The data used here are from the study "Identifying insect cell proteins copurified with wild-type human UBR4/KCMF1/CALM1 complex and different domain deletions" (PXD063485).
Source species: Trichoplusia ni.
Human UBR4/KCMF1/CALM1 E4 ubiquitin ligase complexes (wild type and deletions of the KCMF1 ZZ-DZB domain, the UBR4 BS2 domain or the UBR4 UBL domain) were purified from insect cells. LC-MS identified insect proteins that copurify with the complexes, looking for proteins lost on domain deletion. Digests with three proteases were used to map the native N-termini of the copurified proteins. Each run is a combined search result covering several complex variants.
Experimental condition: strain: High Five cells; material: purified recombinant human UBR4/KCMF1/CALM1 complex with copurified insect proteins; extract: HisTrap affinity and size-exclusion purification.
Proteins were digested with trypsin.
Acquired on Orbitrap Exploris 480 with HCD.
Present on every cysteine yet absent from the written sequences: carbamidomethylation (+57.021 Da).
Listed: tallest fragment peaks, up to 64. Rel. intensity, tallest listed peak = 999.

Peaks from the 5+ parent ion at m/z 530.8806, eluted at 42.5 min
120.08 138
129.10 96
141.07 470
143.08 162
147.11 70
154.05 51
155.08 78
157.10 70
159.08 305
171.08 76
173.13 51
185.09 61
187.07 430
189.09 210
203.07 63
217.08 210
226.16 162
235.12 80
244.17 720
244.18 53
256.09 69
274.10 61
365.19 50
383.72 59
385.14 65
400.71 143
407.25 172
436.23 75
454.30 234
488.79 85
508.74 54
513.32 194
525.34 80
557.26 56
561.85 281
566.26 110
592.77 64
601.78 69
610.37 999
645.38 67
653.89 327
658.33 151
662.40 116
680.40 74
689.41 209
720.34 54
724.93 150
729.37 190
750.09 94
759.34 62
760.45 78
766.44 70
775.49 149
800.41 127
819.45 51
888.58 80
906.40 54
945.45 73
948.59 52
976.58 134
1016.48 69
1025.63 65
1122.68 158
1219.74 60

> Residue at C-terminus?
K, lysine.

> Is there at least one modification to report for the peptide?
Negative.

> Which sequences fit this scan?
1. ADSEAERFPGAAAASPPHLLHAPLPK, near certain

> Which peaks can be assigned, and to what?
y11^2 = 610.37, y2 = 244.17, b2 = 187.07, y12^2 = 653.89, a2 = 159.08, y10^2 = 561.85, y4 = 454.30, int(SE-28) = 189.09, int(SE) = 217.08, y13^2 = 689.41, y9^2 = 513.32, y11^3 = 407.25, int(AA) = 143.08, y2-18 = 226.16, y10 = 1122.68, y14^2 = 724.93, y7 = 775.49, imm(F) = 120.08, y6 = 662.40, b11^2 = 566.26, y1-18 = 129.10, y22^3 = 750.09, y8 = 888.58, int(PH) = 235.12, y5 = 525.34, int(PG) = 155.08, y15^2 = 760.45, y13-18^2 = 680.40, int(SP-28) = 157.10, y1 = 147.11, b3-18 = 256.09, b12^2 = 601.78, y6-17 = 645.38, y9 = 1025.63, b4-18 = 385.14, b12-18^2 = 592.77, int(DS) = 203.07, b7 = 759.34, b3 = 274.10, int(SP) = 185.09, y11 = 1219.74, b11-18^2 = 557.26, b8 = 906.40